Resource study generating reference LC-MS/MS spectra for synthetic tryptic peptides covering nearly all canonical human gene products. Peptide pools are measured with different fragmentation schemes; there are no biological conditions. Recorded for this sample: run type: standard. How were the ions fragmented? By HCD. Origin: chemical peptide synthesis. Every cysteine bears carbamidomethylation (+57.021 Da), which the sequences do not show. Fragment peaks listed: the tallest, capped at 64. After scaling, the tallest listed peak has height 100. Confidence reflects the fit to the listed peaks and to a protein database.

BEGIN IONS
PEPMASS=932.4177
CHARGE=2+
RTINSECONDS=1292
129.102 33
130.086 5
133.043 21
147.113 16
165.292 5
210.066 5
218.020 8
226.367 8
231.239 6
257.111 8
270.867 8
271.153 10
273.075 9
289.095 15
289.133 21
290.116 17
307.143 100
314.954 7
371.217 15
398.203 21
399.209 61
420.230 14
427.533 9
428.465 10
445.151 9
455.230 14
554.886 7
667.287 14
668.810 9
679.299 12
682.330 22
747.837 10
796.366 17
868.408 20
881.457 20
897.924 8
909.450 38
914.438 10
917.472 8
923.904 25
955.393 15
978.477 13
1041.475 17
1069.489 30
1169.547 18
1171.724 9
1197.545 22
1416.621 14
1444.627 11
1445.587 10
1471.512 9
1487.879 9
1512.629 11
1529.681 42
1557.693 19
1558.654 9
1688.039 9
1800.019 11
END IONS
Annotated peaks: 147.11 is y1 +K; 307.14 is y2 +C; 420.23 is y3 +I; 667.29 is y5 +CS; 955.39 is y7 +CQ; 271.15 is b2 +RN; 399.21 is b3 +Q; 682.33 is b6 +PGE; 796.37 is b7 +N; 909.45 is b8 +L; 455.23 is b8 2+; 1069.49 is b9 +C; 1197.55 is b10 +Q; 679.30 is b11 2+ +C; 1444.63 is b12 +S; 1557.69 is b13 +I; 129.10 is y1-H2O; 130.09 is y1-NH3; 289.13 is y2-H2O; 290.12 is y2-NH3; 371.22 is a3; 881.46 is a8; 1169.55 is a10; 1416.62 is a12; 923.90 is precursor-NH3 2+; 289.10 is int. CQ; 133.04 is imm C(cam)
Candidate: RNQPGENLCQCSICK
Posterior probability: 99%
Not ruled out: none close
Mods: only the fixed ones | Formula: C72H122N26O26S3 | Matched intensity: 65% | Bonds covered: 11 of 14 | Stretches of unproven order: R1-N2, P4-E6